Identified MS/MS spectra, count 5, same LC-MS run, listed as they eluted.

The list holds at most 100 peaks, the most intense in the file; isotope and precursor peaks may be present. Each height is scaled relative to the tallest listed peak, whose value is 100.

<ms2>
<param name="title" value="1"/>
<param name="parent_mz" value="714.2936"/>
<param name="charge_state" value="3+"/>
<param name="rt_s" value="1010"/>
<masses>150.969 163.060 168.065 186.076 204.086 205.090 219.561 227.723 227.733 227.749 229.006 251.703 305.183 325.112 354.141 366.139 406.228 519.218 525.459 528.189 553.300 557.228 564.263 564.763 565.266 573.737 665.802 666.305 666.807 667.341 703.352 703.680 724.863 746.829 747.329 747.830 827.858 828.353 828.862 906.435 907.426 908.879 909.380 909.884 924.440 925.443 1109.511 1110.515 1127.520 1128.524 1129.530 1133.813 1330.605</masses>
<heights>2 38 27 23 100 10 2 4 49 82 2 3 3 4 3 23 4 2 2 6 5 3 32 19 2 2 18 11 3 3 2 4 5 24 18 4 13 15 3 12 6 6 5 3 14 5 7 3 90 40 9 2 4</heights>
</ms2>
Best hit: EQN[Glycan:HexNAc2Hex5]FTSAK
P(correct): 90%
Formula: C85H137N13O50; Cleavages seen: 4 of 7
Fragment annotation: HexNAc-2H2O oxonium at 168.065 | HexNAc-H2O oxonium at 186.076 | HexNAc oxonium at 204.086 | HexNAc oxonium M+1 at 205.090 | y3 at 305.183 | b3-H2O at 354.141 | HexHexNAc oxonium at 366.139 | y4 at 406.228 | b4 at 519.218 | Hex2HexNAc oxonium at 528.189 | y5 at 553.300 | Y1(2+) at 564.263 | Y1(2+) M+1 at 564.763 | Y1(2+) M+2 at 565.266 | Y2(2+) at 665.802 | Y2(2+) M+1 at 666.305 | Y2(2+) M+2 at 666.807 | y6 at 667.341 | Y3(2+) at 746.829 | Y3(2+) M+1 at 747.329 | Y3(2+) M+2 at 747.830 | Y4(2+) at 827.858 | Y4(2+) M+1 at 828.353 | Y5(2+) at 908.879 | Y5(2+) M+1 at 909.380 | Y5(2+) M+2 at 909.884 | Y0 at 924.440 | Y0 M+1 at 925.443 | Y1 at 1127.520 | Y1 M+1 at 1128.524 | Y1 M+2 at 1129.530 | Y2 at 1330.605

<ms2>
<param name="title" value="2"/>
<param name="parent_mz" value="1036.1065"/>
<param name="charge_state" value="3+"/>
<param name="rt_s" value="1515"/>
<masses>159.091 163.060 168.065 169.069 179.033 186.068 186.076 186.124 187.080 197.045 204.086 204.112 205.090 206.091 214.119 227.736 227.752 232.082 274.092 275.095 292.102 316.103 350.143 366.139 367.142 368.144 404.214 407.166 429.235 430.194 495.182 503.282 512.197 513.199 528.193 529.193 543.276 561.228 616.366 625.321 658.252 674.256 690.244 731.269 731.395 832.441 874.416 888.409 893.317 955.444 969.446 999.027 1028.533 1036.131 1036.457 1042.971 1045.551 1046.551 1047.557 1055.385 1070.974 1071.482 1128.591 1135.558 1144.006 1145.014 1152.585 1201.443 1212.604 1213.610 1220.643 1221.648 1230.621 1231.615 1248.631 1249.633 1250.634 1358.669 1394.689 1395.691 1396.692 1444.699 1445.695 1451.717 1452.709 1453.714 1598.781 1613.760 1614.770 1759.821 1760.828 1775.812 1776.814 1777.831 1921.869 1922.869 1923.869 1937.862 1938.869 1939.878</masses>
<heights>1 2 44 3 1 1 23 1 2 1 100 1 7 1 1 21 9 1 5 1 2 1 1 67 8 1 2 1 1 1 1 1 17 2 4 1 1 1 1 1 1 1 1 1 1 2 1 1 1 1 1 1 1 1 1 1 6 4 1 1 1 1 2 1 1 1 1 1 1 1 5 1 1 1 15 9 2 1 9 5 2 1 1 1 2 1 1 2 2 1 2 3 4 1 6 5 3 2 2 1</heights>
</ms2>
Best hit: N[Glycan:HexNAc4Hex5Fuc1NeuAc1]VTDLVEGAK at M+1
P(correct): 90%
Formula: C123H205N17O74; Cleavages seen: 4 of 9
Fragment annotation: HexNAc-2H2O oxonium at 168.065 | HexNAc-2H2O oxonium M+1 at 169.069 | HexNAc-H2O oxonium at 186.076 | HexNAc-H2O oxonium M+1 at 187.080 | HexNAc oxonium at 204.086 | HexNAc oxonium M+1 at 205.090 | HexNAc oxonium M+2 at 206.091 | NeuAc-H2O oxonium at 274.092 | NeuAc-H2O oxonium M+1 at 275.095 | NeuAc oxonium at 292.102 | HexHexNAc oxonium at 366.139 | HexHexNAc oxonium M+1 at 367.142 | HexHexNAc oxonium M+2 at 368.144 | y4 at 404.214 | internal-VTDL at 429.235 | y5 at 503.282 | HexHexNAcFuc oxonium at 512.197 | HexHexNAcFuc oxonium M+1 at 513.199 | Hex2HexNAc oxonium at 528.193 | Hex2HexNAc oxonium M+1 at 529.193 | b5 at 543.276 | y6 at 616.366 | y8 at 832.441 | Y0 at 1045.551 | Y0 M+1 at 1046.551 | Y0 M+2 at 1047.557 | Y1 at 1248.631 | Y1 M+1 at 1249.633 | Y1 M+2 at 1250.634 | Y1+Fuc at 1394.689 | Y1+Fuc M+1 at 1395.691 | Y1+Fuc M+2 at 1396.692 | Y3 at 1613.760 | Y3 M+1 at 1614.770 | Y4 at 1775.812 | Y4 M+1 at 1776.814 | Y4 M+2 at 1777.831 | Y5 at 1937.862 | Y5 M+1 at 1938.869 | Y5 M+2 at 1939.878

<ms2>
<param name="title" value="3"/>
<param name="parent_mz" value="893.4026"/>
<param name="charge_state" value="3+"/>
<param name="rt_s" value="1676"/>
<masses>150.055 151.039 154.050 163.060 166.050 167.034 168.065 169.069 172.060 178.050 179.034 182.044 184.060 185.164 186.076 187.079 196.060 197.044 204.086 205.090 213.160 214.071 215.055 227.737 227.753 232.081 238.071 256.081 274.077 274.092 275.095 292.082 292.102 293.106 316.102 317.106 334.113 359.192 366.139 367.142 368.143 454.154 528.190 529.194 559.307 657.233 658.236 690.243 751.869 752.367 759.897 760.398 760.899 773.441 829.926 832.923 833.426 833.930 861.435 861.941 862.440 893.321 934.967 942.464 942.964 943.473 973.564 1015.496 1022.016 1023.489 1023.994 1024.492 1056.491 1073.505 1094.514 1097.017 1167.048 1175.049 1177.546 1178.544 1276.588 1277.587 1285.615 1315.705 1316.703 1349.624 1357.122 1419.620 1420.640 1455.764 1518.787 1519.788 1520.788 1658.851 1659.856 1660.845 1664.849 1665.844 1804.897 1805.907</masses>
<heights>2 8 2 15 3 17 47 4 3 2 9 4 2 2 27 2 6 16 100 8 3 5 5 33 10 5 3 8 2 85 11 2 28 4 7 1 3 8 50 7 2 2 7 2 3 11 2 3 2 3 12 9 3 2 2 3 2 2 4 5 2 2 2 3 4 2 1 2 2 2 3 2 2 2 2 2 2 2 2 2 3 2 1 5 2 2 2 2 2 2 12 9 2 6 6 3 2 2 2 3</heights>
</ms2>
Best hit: VNETVTITVPDK, glycosylated (about 1362 Da of glycan, composition uncertain)
P(correct): 90%
Fragment annotation: HexNAc-2H2O oxonium at 168.065 | HexNAc-2H2O oxonium M+1 at 169.069 | HexNAc-H2O oxonium at 186.076 | HexNAc-H2O oxonium M+1 at 187.079 | HexNAc oxonium at 204.086 | HexNAc oxonium M+1 at 205.090 | y3 at 359.192 | HexHexNAc oxonium at 366.139 | HexHexNAc oxonium M+1 at 367.142 | HexHexNAc oxonium M+2 at 368.143 | Hex2HexNAc oxonium at 528.190 | Hex2HexNAc oxonium M+1 at 529.194 | y5 at 559.307 | Y1(2+) at 759.897 | Y1(2+) M+1 at 760.398 | Y1(2+) M+2 at 760.899 | y7 at 773.441 | Y1+Fuc(2+) at 832.923 | Y1+Fuc(2+) M+1 at 833.426 | Y1+Fuc(2+) M+2 at 833.930 | Y2(2+) at 861.435 | Y2(2+) M+1 at 861.941 | Y2(2+) M+2 at 862.440 | Y3(2+) at 942.464 | Y3(2+) M+1 at 942.964 | Y3(2+) M+2 at 943.473 | y9 at 973.564 | Y4(2+) at 1023.489 | Y4(2+) M+1 at 1023.994 | Y4(2+) M+2 at 1024.492 | Y0 at 1315.705 | Y0 M+1 at 1316.703 | Y1 at 1518.787 | Y1 M+1 at 1519.788 | Y1 M+2 at 1520.788 | Y1+Fuc at 1664.849 | Y1+Fuc M+1 at 1665.844

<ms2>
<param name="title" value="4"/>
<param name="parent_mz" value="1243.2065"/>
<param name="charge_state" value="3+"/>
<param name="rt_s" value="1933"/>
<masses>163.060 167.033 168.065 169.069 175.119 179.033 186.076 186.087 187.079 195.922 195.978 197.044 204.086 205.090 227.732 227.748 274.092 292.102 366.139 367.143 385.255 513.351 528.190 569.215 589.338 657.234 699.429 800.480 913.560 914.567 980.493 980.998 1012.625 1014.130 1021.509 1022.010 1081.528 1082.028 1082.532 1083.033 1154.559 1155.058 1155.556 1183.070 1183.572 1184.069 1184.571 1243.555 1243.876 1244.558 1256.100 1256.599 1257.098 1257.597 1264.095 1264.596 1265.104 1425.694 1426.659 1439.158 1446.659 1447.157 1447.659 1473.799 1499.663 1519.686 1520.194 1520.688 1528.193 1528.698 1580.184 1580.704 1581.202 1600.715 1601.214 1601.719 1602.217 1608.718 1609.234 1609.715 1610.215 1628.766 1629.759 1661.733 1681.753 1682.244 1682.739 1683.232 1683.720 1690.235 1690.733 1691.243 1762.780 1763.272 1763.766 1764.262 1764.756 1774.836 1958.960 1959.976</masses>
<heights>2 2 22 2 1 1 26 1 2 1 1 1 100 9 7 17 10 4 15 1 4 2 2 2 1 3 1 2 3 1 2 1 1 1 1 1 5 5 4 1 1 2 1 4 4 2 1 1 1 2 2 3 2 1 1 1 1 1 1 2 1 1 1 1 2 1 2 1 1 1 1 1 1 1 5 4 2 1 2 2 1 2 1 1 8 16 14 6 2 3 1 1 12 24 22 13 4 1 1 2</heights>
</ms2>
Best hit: GEGNETNNMVITWKPLR carrying about 1769 Da of N-glycan of unsettled composition
P(correct): 90%
Fragment annotation: HexNAc-2H2O oxonium at 168.065 | HexNAc-2H2O oxonium M+1 at 169.069 | y1 at 175.119 | HexNAc-H2O oxonium at 186.076 | HexNAc-H2O oxonium M+1 at 187.079 | HexNAc oxonium at 204.086 | HexNAc oxonium M+1 at 205.090 | HexHexNAc oxonium at 366.139 | HexHexNAc oxonium M+1 at 367.143 | y3 at 385.255 | y4 at 513.351 | Hex2HexNAc oxonium at 528.190 | y6 at 800.480 | y7 at 913.560 | y7 M+1 at 914.567 | Y1(2+) at 1081.528 | Y1(2+) M+1 at 1082.028 | Y1(2+) M+2 at 1082.532 | Y1(2+) M+3 at 1083.033 | Y1+Fuc(2+) at 1154.559 | Y1+Fuc(2+) M+1 at 1155.058 | Y1+Fuc(2+) M+2 at 1155.556 | Y2(2+) at 1183.070 | Y2(2+) M+1 at 1183.572 | Y2(2+) M+2 at 1184.069 | Y2(2+) M+3 at 1184.571 | Y2+Fuc(2+) at 1256.100 | Y2+Fuc(2+) M+1 at 1256.599 | Y2+Fuc(2+) M+2 at 1257.098 | Y2+Fuc(2+) M+3 at 1257.597 | Y0 at 1958.960 | Y0 M+1 at 1959.976

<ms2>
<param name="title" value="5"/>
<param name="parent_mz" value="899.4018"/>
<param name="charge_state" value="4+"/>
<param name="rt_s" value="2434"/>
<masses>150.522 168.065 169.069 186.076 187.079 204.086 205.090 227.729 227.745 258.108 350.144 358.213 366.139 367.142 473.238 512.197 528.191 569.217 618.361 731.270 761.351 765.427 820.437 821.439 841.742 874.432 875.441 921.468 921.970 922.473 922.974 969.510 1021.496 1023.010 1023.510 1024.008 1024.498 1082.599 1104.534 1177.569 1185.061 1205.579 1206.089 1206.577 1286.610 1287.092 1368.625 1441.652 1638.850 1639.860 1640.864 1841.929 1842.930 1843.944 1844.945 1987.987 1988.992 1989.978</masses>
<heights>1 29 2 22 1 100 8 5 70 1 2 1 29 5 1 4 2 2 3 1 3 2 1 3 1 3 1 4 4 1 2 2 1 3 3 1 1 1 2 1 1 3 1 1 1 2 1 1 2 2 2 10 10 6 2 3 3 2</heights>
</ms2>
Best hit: MTQESALIFPFLNK carrying about 1956 Da of N-glycan of unsettled composition
P(correct): 90%
Fragment annotation: HexNAc-2H2O oxonium at 168.065 | HexNAc-2H2O oxonium M+1 at 169.069 | HexNAc-H2O oxonium at 186.076 | HexNAc-H2O oxonium M+1 at 187.079 | HexNAc oxonium at 204.086 | HexNAc oxonium M+1 at 205.090 | internal-QE at 258.108 | internal-IFP at 358.213 | HexHexNAc oxonium at 366.139 | HexHexNAc oxonium M+1 at 367.142 | HexHexNAcFuc oxonium at 512.197 | Hex2HexNAc oxonium at 528.191 | y5 at 618.361 | b7 at 761.351 | y6 at 765.427 | b8 at 874.432 | b8 M+1 at 875.441 | Y1(2+) at 921.468 | Y1(2+) M+1 at 921.970 | Y1(2+) M+2 at 922.473 | Y1(2+) M+3 at 922.974 | b9 at 1021.496 | Y2(2+) at 1023.010 | Y2(2+) M+1 at 1023.510 | Y2(2+) M+2 at 1024.008 | Y4(2+) at 1185.061 | Y0 at 1638.850 | Y0 M+1 at 1639.860 | Y0 M+2 at 1640.864 | Y1 at 1841.929 | Y1 M+1 at 1842.930 | Y1 M+2 at 1843.944 | Y1 M+3 at 1844.945 | Y1+Fuc at 1987.987 | Y1+Fuc M+1 at 1988.992

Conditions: Digest: trypsin. MS2 fragmentation method: HCD.